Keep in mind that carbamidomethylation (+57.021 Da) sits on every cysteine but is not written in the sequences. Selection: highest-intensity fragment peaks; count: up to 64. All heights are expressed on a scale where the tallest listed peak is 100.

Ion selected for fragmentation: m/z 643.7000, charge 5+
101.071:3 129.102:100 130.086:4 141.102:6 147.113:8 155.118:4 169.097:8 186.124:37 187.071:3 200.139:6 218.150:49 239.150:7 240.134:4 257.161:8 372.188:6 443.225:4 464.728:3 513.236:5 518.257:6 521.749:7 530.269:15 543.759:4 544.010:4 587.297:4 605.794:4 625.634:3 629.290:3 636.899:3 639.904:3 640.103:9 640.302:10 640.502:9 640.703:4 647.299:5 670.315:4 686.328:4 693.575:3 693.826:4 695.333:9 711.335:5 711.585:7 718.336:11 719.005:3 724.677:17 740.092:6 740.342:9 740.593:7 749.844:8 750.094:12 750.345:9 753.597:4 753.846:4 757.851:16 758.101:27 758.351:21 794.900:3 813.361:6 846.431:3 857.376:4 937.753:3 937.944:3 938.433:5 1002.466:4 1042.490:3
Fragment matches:
* 129.102 = y1-H2O
* 218.150 = y2
* 186.124 = b2
* 724.677 = y22+++
* 530.269 = y16+++
* 718.336 = y8
* 640.302 = precursor-NH3^5 iso1
* 695.333 = y14++
* 640.103 = precursor-NH3^5
* 640.502 = precursor-NH3^5 iso2
* 147.113 = y1
* 169.097 = b2-NH3
* 257.161 = b3
* 521.749 = b11++
* 239.150 = b3-H2O
* 200.139 = y2-H2O
* 372.188 = b4
* 518.257 = y6
* 813.361 = b17++
* 647.299 = y7
* 513.236 = b11-NH3++
* 130.086 = y1-NH3
* 587.297 = y12++
* 686.328 = y14-H2O++
* 605.794 = b13++
* 640.703 = precursor-NH3^5 iso3
* 240.134 = b3-NH3
* 1002.466 = y20++
* 443.225 = b5
* 670.315 = b14++
* 187.071 = int AD
* 937.944 = y19++
* 846.431 = y9
* 464.728 = b10++
* 794.900 = y16++
* 101.071 = imm Q
* 639.904 = precursor-H2O^5
* 629.290 = y7-H2O
* 625.634 = y19+++
* 1042.490 = b11
Ranked matches:
* GKADAGKEGNNPAENGDAKTDQAQKAEGAGDAK at M+1	65%
* GKADAGKEGNNPAEN(deam)GDAKTDQAQKAEGAGDAK	25%
Protein's organism: Homo sapiens | Neutral mass: 3213.464 Da (M+1 peak)

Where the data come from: This one is from Homo sapiens. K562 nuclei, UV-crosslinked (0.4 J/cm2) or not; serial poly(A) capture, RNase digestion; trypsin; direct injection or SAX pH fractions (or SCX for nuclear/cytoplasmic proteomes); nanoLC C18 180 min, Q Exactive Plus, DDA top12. Peptides were produced with trypsin as the protease. Method used for fragmentation: HCD.